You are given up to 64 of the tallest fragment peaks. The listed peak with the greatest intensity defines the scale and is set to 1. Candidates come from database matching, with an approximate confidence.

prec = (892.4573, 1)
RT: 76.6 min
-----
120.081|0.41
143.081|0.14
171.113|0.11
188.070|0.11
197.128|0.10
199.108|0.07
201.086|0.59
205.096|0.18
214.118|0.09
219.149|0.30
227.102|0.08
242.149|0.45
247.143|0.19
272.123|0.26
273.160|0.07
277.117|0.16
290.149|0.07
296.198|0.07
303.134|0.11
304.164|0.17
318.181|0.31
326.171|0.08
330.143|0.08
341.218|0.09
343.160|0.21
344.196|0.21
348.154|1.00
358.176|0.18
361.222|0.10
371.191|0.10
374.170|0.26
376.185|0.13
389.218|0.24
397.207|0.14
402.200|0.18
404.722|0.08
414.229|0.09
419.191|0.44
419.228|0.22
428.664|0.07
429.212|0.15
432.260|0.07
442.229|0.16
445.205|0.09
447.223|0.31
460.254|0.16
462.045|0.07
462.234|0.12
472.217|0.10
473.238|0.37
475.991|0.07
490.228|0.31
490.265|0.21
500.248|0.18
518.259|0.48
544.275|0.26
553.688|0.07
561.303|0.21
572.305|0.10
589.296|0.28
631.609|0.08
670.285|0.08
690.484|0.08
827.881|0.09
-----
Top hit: AEFVAAVW 99%
Chemical formula: C44H61N9O11
Share of listed intensity explained: 48%
Bonds covered: 6 of 7
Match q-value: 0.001
Residues the ladder does not order: A1-E2
Fragment assignments: 120.081 immonium F | 201.086 b2 | 205.096 y1 | 242.149 int(VAA) | 304.164 y2 | 318.181 int(FVA) | 341.218 int(VAAV) | 348.154 b3 | 358.176 int(EFV-H2O) | 376.185 int(EFV) | 389.218 int(FVAA) | 419.228 a4 | 429.212 b4-H2O | 447.223 b4 | 490.265 a5 | 500.248 b5-H2O | 518.259 b5 | 561.303 a6 | 589.296 b6

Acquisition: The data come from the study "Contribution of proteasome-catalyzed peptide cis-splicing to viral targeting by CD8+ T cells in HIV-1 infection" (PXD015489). Sample from Homo sapiens. Conditions of this sample: strain: C8166; material: T cell line cells; treatment: HIV-1 IIIB infection; extract: HLA class I-bound peptides (W6/32 immunoprecipitation). Digestion: none; peptides measured without protease treatment. The data come from Orbitrap Fusion Lumos.